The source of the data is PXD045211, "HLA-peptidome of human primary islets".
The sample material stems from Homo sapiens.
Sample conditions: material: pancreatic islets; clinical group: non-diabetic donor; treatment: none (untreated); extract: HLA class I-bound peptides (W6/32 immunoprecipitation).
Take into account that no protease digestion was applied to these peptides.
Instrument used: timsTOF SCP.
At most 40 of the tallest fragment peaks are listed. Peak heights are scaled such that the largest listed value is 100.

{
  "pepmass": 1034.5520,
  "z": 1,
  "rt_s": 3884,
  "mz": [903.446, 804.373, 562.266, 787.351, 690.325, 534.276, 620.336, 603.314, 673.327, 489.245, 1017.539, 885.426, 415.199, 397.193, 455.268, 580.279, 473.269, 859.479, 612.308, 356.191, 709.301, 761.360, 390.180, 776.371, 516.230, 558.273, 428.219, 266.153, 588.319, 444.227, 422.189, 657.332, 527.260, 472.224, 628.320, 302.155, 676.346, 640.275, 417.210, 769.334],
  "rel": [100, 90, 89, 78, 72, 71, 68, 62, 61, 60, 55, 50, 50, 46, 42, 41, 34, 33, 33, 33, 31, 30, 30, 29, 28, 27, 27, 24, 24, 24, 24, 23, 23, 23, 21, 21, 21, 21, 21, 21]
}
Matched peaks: 473.269 y4; 620.336 y5 +F; 415.199 b4; 562.266 b5 +F; 690.325 b6 +Q; 804.373 b7 +N; 603.314 y5-17; 397.193 b4-18; 885.426 b8-18; 534.276 a5; 776.371 a7; 390.180 int(FQN); 489.245 int(VFQN); 673.327 int(PSVFQN)
Sequence: MPSVFQNVL, probability 99%
Mods: none
Chemical formula: C47H75N11O13S
Monoisotopic mass: 1033.5267 Da
Share of listed intensity explained: 49%
Protein match: Zinc finger protein 217 (ZNF217, O75362)
Residues: 579-587
Taxon: Homo sapiens